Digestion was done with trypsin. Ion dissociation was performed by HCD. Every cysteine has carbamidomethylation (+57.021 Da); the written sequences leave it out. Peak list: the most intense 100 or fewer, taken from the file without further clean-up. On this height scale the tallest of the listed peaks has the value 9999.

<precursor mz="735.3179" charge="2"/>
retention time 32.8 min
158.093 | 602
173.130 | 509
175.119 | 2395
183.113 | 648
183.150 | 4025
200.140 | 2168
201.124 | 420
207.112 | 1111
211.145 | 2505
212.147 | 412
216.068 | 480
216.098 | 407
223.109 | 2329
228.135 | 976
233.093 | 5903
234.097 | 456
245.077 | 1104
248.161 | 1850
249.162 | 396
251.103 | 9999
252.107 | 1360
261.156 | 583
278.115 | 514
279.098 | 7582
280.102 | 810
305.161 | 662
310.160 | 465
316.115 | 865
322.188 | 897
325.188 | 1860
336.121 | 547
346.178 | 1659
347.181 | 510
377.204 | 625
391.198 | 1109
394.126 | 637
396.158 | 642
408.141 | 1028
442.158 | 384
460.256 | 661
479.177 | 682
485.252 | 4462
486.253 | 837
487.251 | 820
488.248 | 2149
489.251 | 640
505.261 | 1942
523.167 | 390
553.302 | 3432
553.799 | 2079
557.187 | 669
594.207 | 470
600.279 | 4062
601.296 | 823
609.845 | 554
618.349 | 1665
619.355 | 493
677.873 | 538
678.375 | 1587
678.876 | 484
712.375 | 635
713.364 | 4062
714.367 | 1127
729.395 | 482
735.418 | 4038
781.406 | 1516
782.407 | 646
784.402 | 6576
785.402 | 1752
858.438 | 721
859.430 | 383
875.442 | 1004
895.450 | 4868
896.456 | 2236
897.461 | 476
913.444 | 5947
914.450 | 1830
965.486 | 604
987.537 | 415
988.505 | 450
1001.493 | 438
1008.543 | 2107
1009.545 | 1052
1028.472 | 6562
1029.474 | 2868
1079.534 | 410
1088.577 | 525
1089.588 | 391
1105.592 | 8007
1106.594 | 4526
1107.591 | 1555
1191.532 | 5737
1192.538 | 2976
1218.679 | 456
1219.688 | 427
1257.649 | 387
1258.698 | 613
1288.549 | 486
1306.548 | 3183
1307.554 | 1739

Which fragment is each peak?
y1: 175.12
y2: 322.19
y3: 485.25
y4: 600.28
y5: 713.36
y6: 784.40
y7: 913.44
y8: 1028.47
y9: 1191.53
b2: 279.10
b3: 442.16
b4: 557.19
y1-NH3: 158.09
y2-NH3: 305.16
y10-H2O: 1288.55
a2: 251.10
internal DE: 245.08
internal DEA: 316.12
internal DYD: 394.13
internal YDE: 408.14
internal YDEA: 479.18
internal DYDE: 523.17
a2 isotope: 252.11
b2 isotope: 280.10
y3 isotope: 486.25
y5 isotope: 714.37
y6 isotope: 785.40
y7 isotope: 914.45
y8 isotope: 1029.47
y9 isotope: 1192.54

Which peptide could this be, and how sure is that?
YDYDEAIDYFR (prob. 99%)
Probable co-eluting peptide: YSLPLNYIQETK, charge 2, m/z 734.89; its peaks: y2 248.16, y3 377.20, y4 505.26, y5 618.35, y6 781.41, y7 895.45, y8 1008.54, y9 1105.59, y10 1218.68